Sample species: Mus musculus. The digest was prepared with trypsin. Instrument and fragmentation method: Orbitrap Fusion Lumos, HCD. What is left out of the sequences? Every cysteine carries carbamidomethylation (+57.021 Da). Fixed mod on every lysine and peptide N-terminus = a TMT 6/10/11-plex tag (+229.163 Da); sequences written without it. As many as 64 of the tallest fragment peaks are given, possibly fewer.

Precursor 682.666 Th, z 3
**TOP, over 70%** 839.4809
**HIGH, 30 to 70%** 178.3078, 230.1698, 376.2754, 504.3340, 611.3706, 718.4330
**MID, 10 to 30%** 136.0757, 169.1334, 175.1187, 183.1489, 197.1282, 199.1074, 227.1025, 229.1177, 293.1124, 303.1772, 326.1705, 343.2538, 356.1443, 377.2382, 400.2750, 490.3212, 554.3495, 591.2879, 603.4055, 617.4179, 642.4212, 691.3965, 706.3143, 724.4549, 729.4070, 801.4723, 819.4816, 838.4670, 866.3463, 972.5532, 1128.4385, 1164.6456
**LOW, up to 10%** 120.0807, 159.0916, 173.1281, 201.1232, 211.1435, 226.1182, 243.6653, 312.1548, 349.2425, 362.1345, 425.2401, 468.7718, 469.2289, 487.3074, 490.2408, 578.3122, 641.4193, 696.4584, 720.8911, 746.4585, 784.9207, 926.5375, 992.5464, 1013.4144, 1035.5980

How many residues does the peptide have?
The peptide has 14 residues.

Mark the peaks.
y1 = 175.1187; y3 = 490.2408; y4 = 591.2879; y5 = 706.3143; y6 = 866.3463; y7 = 1013.4144; y8 = 1128.4385; b1 = 377.2382; b2 = 490.3212; b3 = 603.4055; b4 = 718.4330; b5 = 819.4816; b5-18 = 801.4723; a1 = 349.2425; immonium F = 120.0807; immonium W = 159.0916; intact tag = 230.1698

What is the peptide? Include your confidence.
FLLDTVDFCDTWER
Certainty: firm, 99%